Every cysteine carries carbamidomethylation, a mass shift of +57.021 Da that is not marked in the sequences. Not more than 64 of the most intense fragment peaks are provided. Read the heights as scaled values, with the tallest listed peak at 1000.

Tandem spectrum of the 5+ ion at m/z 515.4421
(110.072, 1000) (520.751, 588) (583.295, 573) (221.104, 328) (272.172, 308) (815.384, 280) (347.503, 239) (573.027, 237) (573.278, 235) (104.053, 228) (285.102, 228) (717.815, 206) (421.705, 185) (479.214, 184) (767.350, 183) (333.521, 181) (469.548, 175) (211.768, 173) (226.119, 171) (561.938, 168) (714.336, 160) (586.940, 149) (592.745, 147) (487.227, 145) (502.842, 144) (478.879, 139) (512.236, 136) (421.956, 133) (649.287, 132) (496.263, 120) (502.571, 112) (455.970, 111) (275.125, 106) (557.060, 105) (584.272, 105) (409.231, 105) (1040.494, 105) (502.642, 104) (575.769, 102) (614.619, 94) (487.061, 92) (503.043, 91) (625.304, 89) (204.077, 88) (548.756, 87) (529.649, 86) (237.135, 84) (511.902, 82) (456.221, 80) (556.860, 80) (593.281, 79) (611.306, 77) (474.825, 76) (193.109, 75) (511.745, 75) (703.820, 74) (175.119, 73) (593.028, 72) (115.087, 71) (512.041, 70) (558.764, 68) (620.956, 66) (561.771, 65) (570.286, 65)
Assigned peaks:
y1 175.119
y2 272.172
y3 409.231
y4 496.263
y5 583.295
y6 714.336
y7 815.384
y9 1040.494
y9^2 520.751
y9^3 347.503
y10^2 570.286
b2 285.102
b10^2 592.745
b11^2 649.287
b12^2 717.815
b12^3 478.879
b13^2 767.350
b13^3 511.902
b15^3 586.940
y9-H2O^2 511.745
y9-NH3^2 512.236
y10-NH3^2 561.771
b2-CH4SO 221.104
prec-CH4SO^5 502.642
prec-NH3^5 512.041
int. PQ 226.119
int. HV 237.135
int. HH 275.125
imm. M 104.053
imm. H 110.072
b12^3+i 479.214
prec-CH4SO^5+i 502.842
prec-CH4SO^5+2i 503.043
Candidates, best first:
1. M(ox)HPNYGHGHHIHVPQTMSSHPR: 99%
Mods: oxidation on M1 | Chemical formula: C110H161N39O30S2 | Theoretical neutral mass: 2572.1713 Da | Precursor mass error: +1.1 ppm | Share of listed intensity explained: 65% | Bond coverage: 12 of 21 | Organism: Homo sapiens | Observed mass: 2572.174 Da | Order not fixed by the main ion series: M1-H2, P3-H10, P14-Q15

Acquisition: This one is from Homo sapiens. Experimental condition: strain: U2OS; material: cells; extract: SUMO-modified peptides enriched; method: Q Exactive HF, fractionated; fraction: fraction 6. Enzymatic digestion was performed using trypsin. Which fragmentation method? HCD.